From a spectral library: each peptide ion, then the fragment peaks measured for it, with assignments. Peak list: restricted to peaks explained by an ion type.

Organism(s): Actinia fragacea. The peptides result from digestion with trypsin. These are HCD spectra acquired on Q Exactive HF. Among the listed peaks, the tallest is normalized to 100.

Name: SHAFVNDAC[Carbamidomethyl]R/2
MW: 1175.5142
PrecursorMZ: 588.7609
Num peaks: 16
110.071 22 Imm-H
175.118 13 y1
197.103 10 a2
207.087 9 b2-H2O
209.102 8 int. HA
214.118 19 int. VN
225.097 96 b2
278.124 7 b3-H2O
296.134 46 b3
406.185 26 y3
443.201 11 b4
545.245 8 y9++
635.252 19 y5
734.323 18 y6
881.390 54 y7
952.424 100 y8
Confidence: high, 99%

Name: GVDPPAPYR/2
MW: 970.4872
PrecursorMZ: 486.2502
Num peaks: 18
112.087 6 Imm-R-NH3
129.102 100 a2
136.075 22 Imm-Y
141.101 6 int. PA-CO
157.096 23 b2
158.092 6 y1-NH3
169.097 4 int. PA
175.118 32 y1
185.091 17 int. DP-CO
213.086 12 int. DP
272.123 8 b3
302.165 17 y5++
350.691 64 y6++
418.204 4 y3-NH3
435.233 17 y3
506.269 15 y4
603.321 95 y5
700.374 61 y6
Confidence: high, 99%